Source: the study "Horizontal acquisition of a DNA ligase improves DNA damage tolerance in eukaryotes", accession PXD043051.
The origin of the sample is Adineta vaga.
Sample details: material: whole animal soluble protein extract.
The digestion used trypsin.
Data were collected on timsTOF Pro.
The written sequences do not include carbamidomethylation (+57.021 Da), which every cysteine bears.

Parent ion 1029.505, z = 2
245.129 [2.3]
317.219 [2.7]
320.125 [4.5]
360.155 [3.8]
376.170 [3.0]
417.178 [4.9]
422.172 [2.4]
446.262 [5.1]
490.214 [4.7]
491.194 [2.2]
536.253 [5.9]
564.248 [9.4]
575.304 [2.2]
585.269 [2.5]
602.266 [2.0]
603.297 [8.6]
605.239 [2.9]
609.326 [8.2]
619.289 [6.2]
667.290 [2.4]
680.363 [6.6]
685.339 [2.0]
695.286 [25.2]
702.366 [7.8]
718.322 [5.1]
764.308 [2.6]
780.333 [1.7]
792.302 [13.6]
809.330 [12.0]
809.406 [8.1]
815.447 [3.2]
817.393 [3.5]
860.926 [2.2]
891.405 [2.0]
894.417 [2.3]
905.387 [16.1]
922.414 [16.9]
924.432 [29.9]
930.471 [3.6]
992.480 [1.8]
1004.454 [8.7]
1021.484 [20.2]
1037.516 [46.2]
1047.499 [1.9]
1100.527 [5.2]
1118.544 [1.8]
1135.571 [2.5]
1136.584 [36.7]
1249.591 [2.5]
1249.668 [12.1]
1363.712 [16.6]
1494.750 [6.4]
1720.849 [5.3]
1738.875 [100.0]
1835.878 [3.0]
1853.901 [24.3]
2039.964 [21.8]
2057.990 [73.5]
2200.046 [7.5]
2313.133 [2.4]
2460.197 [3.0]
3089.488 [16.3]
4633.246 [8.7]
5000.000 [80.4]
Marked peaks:
y3 317.219
y4 446.262
y5 609.326
y6 680.363
y7 809.406
y8 924.432
y9 1037.516
y10 1136.584
y11 1249.668
y12 1363.712
y13 1494.750
y15 1738.875
y16 1853.901
b3 320.125
b4 417.178
b5 564.248
b6 695.286
b7 809.330
b8 922.414
b9 1021.484
b11 1249.591
y16-H2O 1835.878
y17-NH3 2+ 992.480
b7-NH3 792.302
b8-NH3 905.387
b9-NH3 1004.454
a5 536.253
a6 667.290
a8 894.417
p 2057.990
internal PF 245.129
internal FDP 360.155
internal PFM 376.170
internal PFMN 490.214
internal DPFM 491.194
internal PFMNL 603.297
internal PFMNLV 702.366
Candidate: GFDPFMNLVIDEAYEAVK
Confidence: 0.99
Next best: n/a
Modified residues: none; Monoisotopic mass: 2056.9816 Da; Explained intensity: 74%; Backbone bonds with an ion: 14 of 17; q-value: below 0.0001; Order not fixed by the main ion series: G1-F2, A16-K18